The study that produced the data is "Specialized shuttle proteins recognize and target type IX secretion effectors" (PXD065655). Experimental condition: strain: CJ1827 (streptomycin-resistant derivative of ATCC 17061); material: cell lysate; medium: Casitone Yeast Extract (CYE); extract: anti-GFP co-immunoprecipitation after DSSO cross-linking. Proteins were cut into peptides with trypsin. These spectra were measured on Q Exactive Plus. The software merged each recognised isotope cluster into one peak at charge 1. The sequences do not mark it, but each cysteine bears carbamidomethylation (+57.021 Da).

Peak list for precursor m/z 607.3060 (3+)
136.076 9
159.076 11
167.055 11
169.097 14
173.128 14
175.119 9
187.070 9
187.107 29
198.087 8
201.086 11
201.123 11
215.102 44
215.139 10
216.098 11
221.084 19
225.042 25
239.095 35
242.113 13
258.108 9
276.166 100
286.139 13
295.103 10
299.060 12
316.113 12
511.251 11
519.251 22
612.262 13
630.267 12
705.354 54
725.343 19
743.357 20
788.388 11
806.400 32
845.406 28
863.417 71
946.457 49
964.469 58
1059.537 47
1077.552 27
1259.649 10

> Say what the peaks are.
175.119: y(1)+ +R, 276.166: y(2)+ +T, 519.251: y(4)+ +QD, 705.354: y(6)+ +VS, 806.400: y(7)+ +T, 863.417: y(8)+ +G, 964.469: y(9)+ +T, 1077.552: y(10)+ +L, 215.102: b(2)+ +VD, 286.139: b(3)+ +A, 630.267: b(6)+ +EQS, 743.357: b(7)+ +I, 788.388: y(7)-H2O+, 845.406: y(8)-H2O+, 946.457: y(9)-H2O+, 1059.537: y(10)-H2O+, 1259.649: y(12)-H2O+, 612.262: b(6)-H2O+, 725.343: b(7)-H2O+, 187.107: a(2)+, 159.076: internal TG, 173.128: internal SI-CO, 187.070: internal DA, 198.087: internal QS-H2O, 201.086: internal AE, 201.123: internal SI, 215.139: internal LT, 216.098: internal QS, 258.108: internal EQ, 316.113: internal DAE

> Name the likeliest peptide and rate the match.
* VDAEQSILTGTVSQDTR (confident, 99%)